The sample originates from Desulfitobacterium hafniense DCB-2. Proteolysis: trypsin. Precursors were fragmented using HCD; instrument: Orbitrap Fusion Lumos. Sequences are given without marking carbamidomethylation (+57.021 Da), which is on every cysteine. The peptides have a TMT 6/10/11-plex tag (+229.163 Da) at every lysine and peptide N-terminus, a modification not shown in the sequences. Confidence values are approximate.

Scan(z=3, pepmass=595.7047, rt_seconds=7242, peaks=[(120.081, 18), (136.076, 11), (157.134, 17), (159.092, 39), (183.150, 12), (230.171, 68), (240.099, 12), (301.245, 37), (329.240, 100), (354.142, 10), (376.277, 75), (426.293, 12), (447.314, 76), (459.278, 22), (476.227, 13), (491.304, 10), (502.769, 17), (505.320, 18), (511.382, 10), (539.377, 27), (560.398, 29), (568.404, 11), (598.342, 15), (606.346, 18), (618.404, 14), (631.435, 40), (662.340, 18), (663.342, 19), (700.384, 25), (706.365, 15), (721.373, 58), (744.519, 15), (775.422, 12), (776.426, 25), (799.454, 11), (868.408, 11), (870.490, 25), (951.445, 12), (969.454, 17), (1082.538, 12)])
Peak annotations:
ion	m/z
y1	376.277
y2	505.320
y3	618.404
b5	700.384
b6	799.454
b7	870.490
whole tag	230.171
Best hit: DNAIGVALLALEK
Match confidence: confident, 99%
Error: +6.1 ppm; Explained intensity: 23%; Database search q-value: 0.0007; Protein match: N(6)-L-threonylcarbamoyladenine synthase (Dhaf_3503, B8FQ60); Protein positions: 299-311; Protein's organism: Desulfitobacterium hafniense; Measured neutral mass: 1784.092 Da; Order not shown by the fragments: D1-G5, L8-A10